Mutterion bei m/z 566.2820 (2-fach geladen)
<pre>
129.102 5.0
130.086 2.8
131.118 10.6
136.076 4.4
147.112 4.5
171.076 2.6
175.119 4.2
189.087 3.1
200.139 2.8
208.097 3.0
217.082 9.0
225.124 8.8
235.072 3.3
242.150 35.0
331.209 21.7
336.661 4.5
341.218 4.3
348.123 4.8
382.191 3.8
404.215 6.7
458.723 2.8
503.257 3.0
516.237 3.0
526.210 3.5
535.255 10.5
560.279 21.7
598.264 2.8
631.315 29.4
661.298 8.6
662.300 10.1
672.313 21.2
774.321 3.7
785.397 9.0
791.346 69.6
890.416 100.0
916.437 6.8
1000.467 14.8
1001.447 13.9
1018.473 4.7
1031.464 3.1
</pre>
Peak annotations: y1 (175.119), y3 (331.209), y5 (503.257), y6 (560.279), y7 (631.315), y8 (791.346), y9 (890.416), y10 (1018.473), b2 (242.150), b3 (341.218), y8-NH3 (774.321), y10-H2O (1000.467), y10-NH3 (1001.447), b2-NH3 (225.124)
Proposed peptide: IQVC(+57.02)AGGDVGR (firm, 99%)
Mods: carbamidomethylation on C4; Theoretical neutral mass: 1130.5502 Da; Share of listed intensity explained: 69%; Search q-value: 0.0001; Neutral mass: 1130.549 Da
Likely also present: TDMIHMAGEK, charge 2, m/z 566.76; its peaks: y1 (147.112), b2 (217.082), b3 (348.123), y4 (404.215), y5 (535.255), b5 (598.264), y6 (672.313), y7 (785.397), y8 (916.437), y9 (1031.464)

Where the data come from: Digest: trypsin. For these measurements the instrument was Orbitrap Fusion Lumos.